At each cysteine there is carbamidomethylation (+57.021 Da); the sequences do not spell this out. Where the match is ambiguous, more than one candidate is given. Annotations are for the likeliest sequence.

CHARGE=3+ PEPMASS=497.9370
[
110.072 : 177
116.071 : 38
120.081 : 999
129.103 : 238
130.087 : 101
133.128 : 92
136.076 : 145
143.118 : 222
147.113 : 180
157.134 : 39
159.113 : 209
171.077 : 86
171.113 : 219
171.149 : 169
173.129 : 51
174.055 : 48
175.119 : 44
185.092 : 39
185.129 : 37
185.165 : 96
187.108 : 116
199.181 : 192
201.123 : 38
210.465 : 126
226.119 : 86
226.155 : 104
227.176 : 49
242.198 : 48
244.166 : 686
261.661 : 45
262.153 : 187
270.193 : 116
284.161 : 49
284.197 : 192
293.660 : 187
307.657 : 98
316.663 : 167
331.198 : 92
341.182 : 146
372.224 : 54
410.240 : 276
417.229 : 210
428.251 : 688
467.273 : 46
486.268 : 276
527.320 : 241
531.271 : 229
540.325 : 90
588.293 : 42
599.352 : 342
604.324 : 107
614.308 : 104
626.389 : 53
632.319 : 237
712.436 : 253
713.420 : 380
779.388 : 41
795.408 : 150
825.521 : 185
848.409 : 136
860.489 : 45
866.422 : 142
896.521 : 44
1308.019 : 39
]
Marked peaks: 147.11: y1; 244.17: y2; 331.20: y3; 428.25: y4; 527.32: y5; 626.39: y6; 713.42: y7; 860.49: y8; 270.19: b2; 417.23: b3; 531.27: b4; 632.32: b5; 316.66: b5^2; 779.39: b6; 866.42: b7; 129.10: y1-H2O; 130.09: y1-NH3; 226.16: y2-H2O; 410.24: y4-H2O; 467.27: b4-CH4SO; 614.31: b5-H2O; 307.66: b5-H2O^2; 848.41: b7-H2O; 242.20: a2; 604.32: a5; 159.11: int. SV-CO; 185.09: int. PS; 187.11: int. SV; 284.16: int. VPS; 120.08: imm F
Best candidate: RIM(ox)NTFSVVPSPK [0.99]
Modified residues: oxidation on M3 | Molecular formula: C66H110N18O19S | Calculated monoisotopic mass: 1490.7915 Da | Backbone bonds with an ion: 11 of 12 | Neutral mass: 1490.789 Da

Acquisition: The sample is from Homo sapiens. Sample conditions: material: T lymphocyte nuclei; silac mix: resting vs IL-2 stimulated 5 min. Ion dissociation was performed by HCD.